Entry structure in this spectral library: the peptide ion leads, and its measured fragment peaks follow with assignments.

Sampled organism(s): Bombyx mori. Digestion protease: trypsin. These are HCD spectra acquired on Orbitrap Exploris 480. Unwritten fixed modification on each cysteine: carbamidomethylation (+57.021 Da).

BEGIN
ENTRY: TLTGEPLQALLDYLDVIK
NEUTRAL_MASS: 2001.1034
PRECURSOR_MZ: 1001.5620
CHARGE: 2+
"Mass","RelativeIntensity","Ion"
"169.134","25",""
"175.120","23",""
"183.150","20",""
"187.145","35","a2"
"201.088","25",""
"215.140","35","b2"
"217.137","30",""
"245.132","39",""
"276.168","30",""
"288.120","23",""
"314.172","29",""
"316.169","28",""
"332.128","25",""
"339.204","22",""
"385.210","15",""
"417.217","16",""
"442.279","15",""
"445.213","50",""
"516.255","17",""
"518.299","36",""
"629.327","17",""
"630.311","15",""
"646.325","15",""
"647.323","18",""
"704.354","25",""
"750.442","16","y6"
"751.443","22",""
"760.410","20",""
"803.423","29",""
"804.431","32",""
"865.465","18","y7"
"870.490","20",""
"874.463","42",""
"875.469","47",""
"887.505","15",""
"888.504","74",""
"973.597","22",""
"978.556","22","y8"
"983.567","20",""
"984.555","23",""
"987.552","40",""
"988.553","70",""
"1086.619","21",""
"1087.632","32",""
"1088.621","28",""
"1091.635","17","y9"
"1157.658","26",""
"1158.660","41",""
"1162.678","26","y10"
"1272.684","43",""
"1273.688","87","y11-NH3"
"1274.691","94","y11-NH3 isotope"
"1290.719","13","y11"
"1371.750","24",""
"1372.762","49",""
"1373.758","66",""
"1442.797","28",""
"1443.797","69",""
"1444.792","100",""
"1500.871","44","y13"
"1556.865","15",""
"1557.881","29",""
"1686.923","14","y15"
"1757.956","15",""
END
Reliability: 99%

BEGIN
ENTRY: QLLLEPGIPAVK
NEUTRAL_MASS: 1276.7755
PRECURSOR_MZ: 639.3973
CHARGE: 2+
"Mass","RelativeIntensity","Ion"
"136.076","31",""
"141.102","7",""
"143.118","7",""
"147.113","26","y1"
"157.097","37",""
"159.093","13",""
"159.113","10",""
"165.102","7",""
"167.082","43",""
"169.098","16",""
"169.134","9",""
"175.119","32",""
"183.149","10",""
"185.093","61",""
"185.165","6",""
"187.108","8",""
"187.143","6",""
"196.145","13",""
"197.129","22",""
"199.181","9",""
"201.124","15",""
"211.145","7",""
"214.156","41","a2"
"215.138","8",""
"224.140","15","b2-H2O"
"225.124","6","b2-NH3"
"227.177","10",""
"240.171","6",""
"242.151","27","b2"
"243.133","9",""
"244.166","6",""
"246.182","10","y2"
"261.124","5",""
"266.151","22",""
"268.166","20","internal-PGI"
"284.162","13",""
"337.225","9","b3-H2O"
"338.209","14","b3-NH3"
"341.222","5","y7++"
"353.183","7",""
"355.236","20","b3"
"371.193","11",""
"414.272","79","y4"
"535.326","9","internal-PGIPAV"
"565.311","12",""
"579.355","8","b5-H2O"
"681.432","60","y7"
"693.370","28",""
"733.434","6","b7-H2O"
"792.471","11","y8-H2O"
"806.455","26",""
"808.508","18",""
"810.475","12","y8"
"846.521","7",""
"907.502","36",""
"923.561","12","y9"
"958.511","7",""
"994.534","100",""
"1036.647","12","y10"
"1093.603","45",""
"1162.636","6",""
"1163.623","5",""
"1180.635","69",""
"1181.653","41",""
END
Reliability: 99%

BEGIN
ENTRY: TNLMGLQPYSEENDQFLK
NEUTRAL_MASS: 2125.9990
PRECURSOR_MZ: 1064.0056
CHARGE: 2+
"Mass","RelativeIntensity","Ion"
"152.185","4",""
"152.297","3",""
"171.113","3","internal-GL"
"189.070","3","internal-MG"
"200.140","4","internal-NL-CO"
"216.099","61","b2"
"228.135","5","internal-NL"
"242.151","3","internal-LQ"
"243.109","3",""
"260.197","4","y2"
"284.163","4",""
"299.173","4","internal-GLQ"
"302.154","9","internal-LMG"
"311.173","3","b3-H2O"
"319.180","3",""
"329.183","47","b3"
"367.198","5",""
"386.204","4",""
"397.247","4",""
"407.268","4","y3"
"424.221","4",""
"430.213","6","internal-MGLQ"
"460.227","4","b4"
"472.241","3",""
"482.197","4",""
"500.220","7","b5-NH3"
"517.242","8","b5"
"535.328","9","y4"
"537.306","4",""
"585.309","4",""
"595.294","4",""
"602.337","6","a6"
"612.322","4","b6-H2O"
"613.305","10","b6-NH3"
"630.330","11","b6"
"650.352","5","y5"
"740.360","6",""
"741.365","6","b7-NH3"
"758.389","6","b7"
"764.398","8","y6"
"835.308","7",""
"893.442","8","y7"
"946.350","3",""
"963.372","6",""
"1022.479","6","y8"
"1109.514","14","y9"
"1110.493","10",""
"1111.454","3",""
"1223.525","4",""
"1272.578","6","y10"
"1351.620","5","y11-H2O"
"1352.608","9","y11-NH3"
"1369.633","100","y11"
"1459.757","3",""
"1479.690","6","y12-H2O"
"1480.667","23","y12-NH3"
"1497.692","8","y12"
"1558.832","3",""
"1610.782","4","y13"
"1650.770","3","y14-NH3"
"1667.808","14","y14"
"1669.751","4",""
"1798.845","4","y15"
"1799.839","5","y15 isotope"
END
Reliability: 99%

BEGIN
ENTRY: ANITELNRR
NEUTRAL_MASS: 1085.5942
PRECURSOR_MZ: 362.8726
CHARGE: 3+
"Mass","RelativeIntensity","Ion"
"120.081","28",""
"129.103","75",""
"130.050","7",""
"130.087","23",""
"131.081","13",""
"136.076","31",""
"141.066","32",""
"143.118","11",""
"147.113","37",""
"155.118","8",""
"157.134","10",""
"158.092","11","a2"
"159.077","9",""
"169.061","26","b2-NH3"
"173.129","5",""
"175.119","51","y1"
"183.113","13",""
"183.149","6",""
"186.088","32","b2"
"187.145","12","internal-IT-CO"
"197.129","8","internal-IT-H2O"
"199.181","6",""
"200.140","21",""
"203.103","10","internal-TE-CO"
"204.135","7",""
"209.068","6",""
"215.140","7","internal-IT"
"226.156","8",""
"231.096","9","internal-TE"
"244.166","8",""
"247.646","11",""
"254.151","16",""
"258.145","9",""
"276.158","6",""
"279.678","29","y4++"
"288.203","6",""
"327.843","10",""
"335.176","15",""
"344.198","42","y5++"
"345.177","11",""
"372.711","10",""
"385.260","9",""
"394.723","100","y6++"
"423.198","6",""
"428.238","11","y3-NH3"
"434.245","13",""
"442.259","6","y7-H2O++"
"451.266","65","y7++"
"456.258","7",""
"491.263","10",""
"499.774","58","y8-NH3++"
"508.287","45","y8++"
"539.244","7",""
"540.254","7",""
"541.326","18","y4-NH3"
"565.287","9",""
"632.340","8",""
"642.324","6",""
"652.319","11",""
"670.363","16","y5-NH3"
"728.407","5",""
"763.359","10",""
"771.412","20","y6-NH3"
"788.439","8","y6"
END
Reliability: 99%